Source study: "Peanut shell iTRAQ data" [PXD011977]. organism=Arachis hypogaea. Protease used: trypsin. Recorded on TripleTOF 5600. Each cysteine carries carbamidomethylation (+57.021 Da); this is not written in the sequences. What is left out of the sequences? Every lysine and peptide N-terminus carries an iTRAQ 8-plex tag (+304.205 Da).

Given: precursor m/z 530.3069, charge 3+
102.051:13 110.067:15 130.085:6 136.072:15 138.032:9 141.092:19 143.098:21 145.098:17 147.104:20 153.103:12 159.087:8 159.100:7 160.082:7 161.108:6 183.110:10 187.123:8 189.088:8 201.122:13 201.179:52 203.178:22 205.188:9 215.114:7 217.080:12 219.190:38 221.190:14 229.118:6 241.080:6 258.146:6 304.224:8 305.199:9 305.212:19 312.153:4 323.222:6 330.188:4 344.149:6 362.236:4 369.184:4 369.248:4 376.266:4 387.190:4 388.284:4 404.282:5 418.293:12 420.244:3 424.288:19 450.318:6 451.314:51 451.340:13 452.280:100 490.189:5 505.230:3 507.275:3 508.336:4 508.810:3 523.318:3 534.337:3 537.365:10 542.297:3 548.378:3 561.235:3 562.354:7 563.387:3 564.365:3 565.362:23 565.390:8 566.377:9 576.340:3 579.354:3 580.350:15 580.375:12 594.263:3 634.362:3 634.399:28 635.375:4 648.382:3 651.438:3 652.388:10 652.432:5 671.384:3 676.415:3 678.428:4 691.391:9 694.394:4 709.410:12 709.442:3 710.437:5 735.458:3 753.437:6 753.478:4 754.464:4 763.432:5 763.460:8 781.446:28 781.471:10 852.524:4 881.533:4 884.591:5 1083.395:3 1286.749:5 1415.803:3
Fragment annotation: b1 = 452.280, y1 = 451.314, b3-18 = 634.399, b4 = 781.446, b2 = 565.362, whole tag = 305.212, a1 = 424.288, y2 = 580.350, y3 = 709.410, b3 = 652.388, a2 = 537.365, y3-18 = 691.391, y2-18 = 562.354, a4 = 753.437, b4-18 = 763.432
Proposed sequence: FISEVEEK
Conf.: very strong
Modified residues: only the fixed ones
Chemical formula: C58[13C]14H117N15[15N]2O22
Calculated mass: 1587.8969 Da
Precursor error: +1.2 ppm
Explained intensity: 34%
Backbone bonds with an ion: 7 of 7
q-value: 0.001
Neutral mass: 1587.899 Da
Order not shown by the fragments: none